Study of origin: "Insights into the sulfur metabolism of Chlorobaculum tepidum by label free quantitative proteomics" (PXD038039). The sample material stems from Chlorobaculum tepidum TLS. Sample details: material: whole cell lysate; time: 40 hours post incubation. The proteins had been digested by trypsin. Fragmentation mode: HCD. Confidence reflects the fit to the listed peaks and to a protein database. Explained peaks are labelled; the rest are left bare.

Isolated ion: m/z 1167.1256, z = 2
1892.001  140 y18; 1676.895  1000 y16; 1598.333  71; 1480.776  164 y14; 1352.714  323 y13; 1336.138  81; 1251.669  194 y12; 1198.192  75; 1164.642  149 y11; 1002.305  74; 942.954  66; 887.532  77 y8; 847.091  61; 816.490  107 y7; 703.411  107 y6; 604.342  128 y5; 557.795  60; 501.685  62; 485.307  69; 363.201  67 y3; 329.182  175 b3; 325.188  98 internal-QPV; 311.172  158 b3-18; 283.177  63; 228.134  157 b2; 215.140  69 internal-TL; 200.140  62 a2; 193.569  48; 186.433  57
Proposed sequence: LNTLSQPVQTSGGYALVQLTSR, probability 99%
Modified residues: none | Molecular formula: C101H169N29O34 | Calculated monoisotopic mass: 2332.2387 Da | Bonds covered: 13 of 21 | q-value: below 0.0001 | Protein: Peptidyl-prolyl cis-trans isomerase, PpiC-type (CT0203, Q8KFW7) | Protein positions: 634-655